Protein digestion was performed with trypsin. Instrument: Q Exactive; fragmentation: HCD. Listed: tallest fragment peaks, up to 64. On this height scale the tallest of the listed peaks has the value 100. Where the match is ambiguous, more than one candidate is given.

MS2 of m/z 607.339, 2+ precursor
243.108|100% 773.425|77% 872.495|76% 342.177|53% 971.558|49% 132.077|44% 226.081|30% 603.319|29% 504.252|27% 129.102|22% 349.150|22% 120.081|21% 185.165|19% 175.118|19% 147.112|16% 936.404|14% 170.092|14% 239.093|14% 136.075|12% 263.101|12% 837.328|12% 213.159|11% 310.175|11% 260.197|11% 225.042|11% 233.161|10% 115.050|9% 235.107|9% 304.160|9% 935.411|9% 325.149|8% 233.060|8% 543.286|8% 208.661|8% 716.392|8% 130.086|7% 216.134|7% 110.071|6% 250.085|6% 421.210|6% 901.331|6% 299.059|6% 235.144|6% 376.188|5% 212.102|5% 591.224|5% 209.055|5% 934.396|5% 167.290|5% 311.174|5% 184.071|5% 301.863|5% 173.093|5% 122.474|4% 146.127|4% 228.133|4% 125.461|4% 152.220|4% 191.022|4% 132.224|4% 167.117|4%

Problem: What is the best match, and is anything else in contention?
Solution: {"NQVVGIVGQGSR": 0.99}

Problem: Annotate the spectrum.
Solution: y1 +R (175.118), y5 (504.252), y6 +V (603.319), y8 +GI (773.425), y9 +V (872.495), y10 +V (971.558), b2 +NQ (243.108), b3 +V (342.177), b2-NH3 (226.081), b3-NH3 (325.149), IV-CO internal (185.165), IV internal (213.159), QV internal (228.133)

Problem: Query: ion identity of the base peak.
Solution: The m/z 243.108 peak is b2, meaning the first 2 residues (NQ), charge 1+.

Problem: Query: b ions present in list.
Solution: b2 and b3.

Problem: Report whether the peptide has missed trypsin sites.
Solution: No missed sites.

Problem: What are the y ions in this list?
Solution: y1, y5, y6, y8, y9 and y10.